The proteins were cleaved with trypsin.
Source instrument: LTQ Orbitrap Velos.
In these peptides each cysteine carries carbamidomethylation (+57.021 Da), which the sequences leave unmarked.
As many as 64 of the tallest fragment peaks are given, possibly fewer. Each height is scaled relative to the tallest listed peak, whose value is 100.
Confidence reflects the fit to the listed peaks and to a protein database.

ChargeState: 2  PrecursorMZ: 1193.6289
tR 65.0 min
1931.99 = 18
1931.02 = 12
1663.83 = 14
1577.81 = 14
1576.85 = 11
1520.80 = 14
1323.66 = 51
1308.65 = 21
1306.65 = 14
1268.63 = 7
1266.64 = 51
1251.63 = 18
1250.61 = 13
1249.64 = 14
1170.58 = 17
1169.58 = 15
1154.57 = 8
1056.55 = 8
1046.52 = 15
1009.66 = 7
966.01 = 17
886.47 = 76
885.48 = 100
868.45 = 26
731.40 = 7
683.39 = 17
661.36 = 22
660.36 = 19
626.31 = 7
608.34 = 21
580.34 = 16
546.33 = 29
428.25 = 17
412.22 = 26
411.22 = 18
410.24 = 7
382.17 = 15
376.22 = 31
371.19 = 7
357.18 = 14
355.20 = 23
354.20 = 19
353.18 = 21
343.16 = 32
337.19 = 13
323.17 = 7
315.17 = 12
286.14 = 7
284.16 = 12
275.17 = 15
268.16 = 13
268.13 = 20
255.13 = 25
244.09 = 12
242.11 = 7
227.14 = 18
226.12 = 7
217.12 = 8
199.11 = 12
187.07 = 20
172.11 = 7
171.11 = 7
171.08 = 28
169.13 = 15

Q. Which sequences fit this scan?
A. GEVGLPGLSGPVGPP[+15.9949]GNPGANGLTGAK
Posterior probability: 0.90
Other possibilities: nothing close

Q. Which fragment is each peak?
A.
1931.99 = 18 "unassigned"
1931.02 = 12 "y(22)"
1663.83 = 14 "y(19)"
1577.81 = 14 "unassigned"
1576.85 = 11 "unassigned"
1520.80 = 14 "unassigned"
1323.66 = 51 "y(15)"
1308.65 = 21 "unassigned"
1306.65 = 14 "y(15)-NH3"
1268.63 = 7 "unassigned"
1266.64 = 51 "y(14)"
1251.63 = 18 "unassigned"
1250.61 = 13 "unassigned"
1249.64 = 14 "y(14)-NH3"
1170.58 = 17 "y(13) isotope"
1169.58 = 15 "y(13)"
1154.57 = 8 "unassigned"
1056.55 = 8 "y(12)"
1046.52 = 15 "unassigned"
1009.66 = 7 "unassigned"
966.01 = 17 "y(22) 2+"
886.47 = 76 "unassigned"
885.48 = 100 "y(10)"
868.45 = 26 "y(10)-NH3"
731.40 = 7 "y(8)"
683.39 = 17 "unassigned"
661.36 = 22 "unassigned"
660.36 = 19 "y(7)"
626.31 = 7 "unassigned"
608.34 = 21 "unassigned"
580.34 = 16 "unassigned"
546.33 = 29 "y(6)"
428.25 = 17 "unassigned"
412.22 = 26 "int PGLSG"
411.22 = 18 "unassigned"
410.24 = 7 "unassigned"
382.17 = 15 "int PP[+15.9949]GN"
376.22 = 31 "y(4)"
371.19 = 7 "unassigned"
357.18 = 14 "unassigned"
355.20 = 23 "int PGLS"
354.20 = 19 "unassigned"
353.18 = 21 "unassigned"
343.16 = 32 "b(4)"
337.19 = 13 "unassigned"
323.17 = 7 "unassigned"
315.17 = 12 "a(4)"
286.14 = 7 "b(3)"
284.16 = 12 "unassigned"
275.17 = 15 "y(3)"
268.16 = 13 "int GLP"
268.13 = 20 "b(3)-H2O"
255.13 = 25 "unassigned"
244.09 = 12 "unassigned"
242.11 = 7 "int SGP"
227.14 = 18 "unassigned"
226.12 = 7 "int PGA"
217.12 = 8 "unassigned"
199.11 = 12 "unassigned"
187.07 = 20 "b(2)"
172.11 = 7 "unassigned"
171.11 = 7 "int GL"
171.08 = 28 "int P[+15.9949]G"
169.13 = 15 "unassigned"

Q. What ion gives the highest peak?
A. m/z: 885.48 | Ion: y(10) | Description: the last 10 residues (PGANGLTGAK), charge 1+

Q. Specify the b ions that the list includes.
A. b2, b3 and b4.